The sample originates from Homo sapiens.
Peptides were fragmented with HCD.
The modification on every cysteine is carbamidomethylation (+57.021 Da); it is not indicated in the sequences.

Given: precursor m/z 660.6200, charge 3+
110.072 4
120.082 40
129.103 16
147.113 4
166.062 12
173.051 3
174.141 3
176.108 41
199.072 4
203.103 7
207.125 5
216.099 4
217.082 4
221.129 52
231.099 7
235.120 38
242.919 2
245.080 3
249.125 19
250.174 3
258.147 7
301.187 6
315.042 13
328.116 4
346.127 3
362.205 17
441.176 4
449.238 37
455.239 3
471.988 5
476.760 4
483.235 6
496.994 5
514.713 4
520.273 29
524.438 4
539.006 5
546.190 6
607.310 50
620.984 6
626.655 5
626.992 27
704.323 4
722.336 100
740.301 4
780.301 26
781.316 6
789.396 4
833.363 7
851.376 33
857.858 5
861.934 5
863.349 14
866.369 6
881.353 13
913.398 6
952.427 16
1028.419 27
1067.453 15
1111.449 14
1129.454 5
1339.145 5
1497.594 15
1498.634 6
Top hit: FTPHPDSMDTEDSASSQK
Reliability: very strong
Molecular formula: C81H122N22O34S | Share of listed intensity explained: 73% | Backbone bonds with an ion: 11 of 17 | Protein's organism: Homo sapiens | Order not fixed by the main ion series: F1-T2, P3-H4, P5-M8, S16-Q17
Ions assigned: y1 = 147.113 | y3 = 362.205 | y4 = 449.238 | y5 = 520.273 | y6 = 607.310 | y7 = 722.336 | y8 = 851.376 | y9 = 952.427 | y10 = 1067.453 | y14 = 1497.594 | y16^2+ = 866.369 | b2 = 249.125 | b4 = 483.235 | b8 = 913.398 | b9 = 1028.419 | b9^2+ = 514.713 | b10 = 1129.454 | y1-18 = 129.103 | y2-17 = 258.147 | y7-18 = 704.323 | y8-18 = 833.363 | y14-18^2+ = 740.301 | y16-17^2+ = 857.858 | b10-18 = 1111.449 | a2 = 221.129 | a4 = 455.239 | int. DT-18 = 199.072 | int. TE-28 = 203.103 | int. PH-28 = 207.125 | int. SQ = 216.099 | int. DT = 217.082 | int. TE = 231.099 | int. PH = 235.120 | int. ED = 245.080 | int. DTE-18 = 328.116 | int. DTE = 346.127 | int. PDSMD = 546.190 | imm H = 110.072 | imm F = 120.082